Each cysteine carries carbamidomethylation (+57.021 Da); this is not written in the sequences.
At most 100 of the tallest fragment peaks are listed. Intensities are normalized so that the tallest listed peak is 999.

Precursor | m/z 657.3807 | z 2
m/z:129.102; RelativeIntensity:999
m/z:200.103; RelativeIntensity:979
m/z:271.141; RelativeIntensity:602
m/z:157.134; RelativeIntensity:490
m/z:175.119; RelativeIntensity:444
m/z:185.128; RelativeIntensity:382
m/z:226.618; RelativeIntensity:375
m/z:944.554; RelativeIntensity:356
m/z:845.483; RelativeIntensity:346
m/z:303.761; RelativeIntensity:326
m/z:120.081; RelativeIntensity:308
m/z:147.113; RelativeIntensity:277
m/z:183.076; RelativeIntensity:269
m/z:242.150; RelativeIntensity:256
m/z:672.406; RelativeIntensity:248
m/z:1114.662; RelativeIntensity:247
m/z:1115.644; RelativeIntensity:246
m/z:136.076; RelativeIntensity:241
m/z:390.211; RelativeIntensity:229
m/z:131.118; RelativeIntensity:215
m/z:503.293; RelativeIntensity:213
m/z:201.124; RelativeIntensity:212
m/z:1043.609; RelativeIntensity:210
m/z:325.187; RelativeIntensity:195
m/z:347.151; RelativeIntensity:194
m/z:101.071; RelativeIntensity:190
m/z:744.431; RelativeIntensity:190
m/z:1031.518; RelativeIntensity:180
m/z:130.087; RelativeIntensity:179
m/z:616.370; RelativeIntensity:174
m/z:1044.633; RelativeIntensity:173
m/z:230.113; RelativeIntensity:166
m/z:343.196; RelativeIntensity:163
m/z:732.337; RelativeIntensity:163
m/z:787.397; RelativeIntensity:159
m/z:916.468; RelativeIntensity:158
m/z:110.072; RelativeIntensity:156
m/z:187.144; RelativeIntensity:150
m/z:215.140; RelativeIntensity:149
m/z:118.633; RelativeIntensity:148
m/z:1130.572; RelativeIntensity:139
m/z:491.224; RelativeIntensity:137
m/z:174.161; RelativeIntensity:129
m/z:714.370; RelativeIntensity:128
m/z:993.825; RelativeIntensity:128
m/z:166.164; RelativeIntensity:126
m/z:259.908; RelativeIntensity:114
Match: AQAVVTQILSQR 0.99
Modifications: none; Monoisotopic mass: 1312.7463 Da; Precursor mass error: +0.4 ppm; Intensity explained: 39%; Bond coverage: 9 of 11; Precursor neutral mass: 1312.747 Da; Stretches of unproven order: A1-Q2, S10-Q11
Peak identities: 101.071 -> immonium Q; 175.119 -> y1; 183.076 -> b2-NH3; 200.103 -> b2; 271.141 -> b3; 325.187 -> internal TQI-H2O; 343.196 -> internal TQI; 390.211 -> y3; 503.293 -> y4; 616.370 -> y5; 744.431 -> y6; 845.483 -> y7; 944.554 -> y8; 1043.609 -> y9; 1114.662 -> y10

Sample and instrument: The sample analysed here came from Drosophila melanogaster. Proteins were digested with trypsin. MS instrument: Q Exactive | fragmentation: HCD.